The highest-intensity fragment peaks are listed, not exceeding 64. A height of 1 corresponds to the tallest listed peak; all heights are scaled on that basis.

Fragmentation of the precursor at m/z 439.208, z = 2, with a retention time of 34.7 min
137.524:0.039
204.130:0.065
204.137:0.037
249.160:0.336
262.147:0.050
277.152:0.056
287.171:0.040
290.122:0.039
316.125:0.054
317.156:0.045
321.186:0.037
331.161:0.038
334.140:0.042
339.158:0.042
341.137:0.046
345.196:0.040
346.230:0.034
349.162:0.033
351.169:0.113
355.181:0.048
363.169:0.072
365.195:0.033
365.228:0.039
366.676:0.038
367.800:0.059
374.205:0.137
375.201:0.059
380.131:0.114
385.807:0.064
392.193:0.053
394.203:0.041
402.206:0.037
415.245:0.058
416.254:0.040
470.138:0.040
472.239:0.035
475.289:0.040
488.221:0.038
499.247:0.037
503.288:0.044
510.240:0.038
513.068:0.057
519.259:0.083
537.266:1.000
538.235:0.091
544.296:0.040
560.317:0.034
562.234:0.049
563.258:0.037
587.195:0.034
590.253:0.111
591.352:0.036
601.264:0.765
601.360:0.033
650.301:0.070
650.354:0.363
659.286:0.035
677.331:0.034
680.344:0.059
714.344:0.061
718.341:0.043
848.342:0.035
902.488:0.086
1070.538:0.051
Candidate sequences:
1. YIYSM[Oxidation]GK (confidence 0.95)
Elemental formula: C40H60N8O12S; Bonds covered: 4 of 6; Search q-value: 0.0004; Taxon: Schizosaccharomyces pombe
Peaks accounted for:
204.137 y2
249.160 a2
277.152 b2
287.171 y3-CH4SO
334.140 y3-NH3
349.162 y6-NH3^2+
351.169 y3
374.205 y4-CH4SO
537.266 y5-CH4SO
601.264 y5
650.354 y6-CH4SO
714.344 y6

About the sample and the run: Derived from Schizosaccharomyces pombe 927. Conditions of this sample: material: mitochondria; extract: anti-cMyc immunoprecipitate. Protein cleavage by trypsin. Data were collected on timsTOF Pro.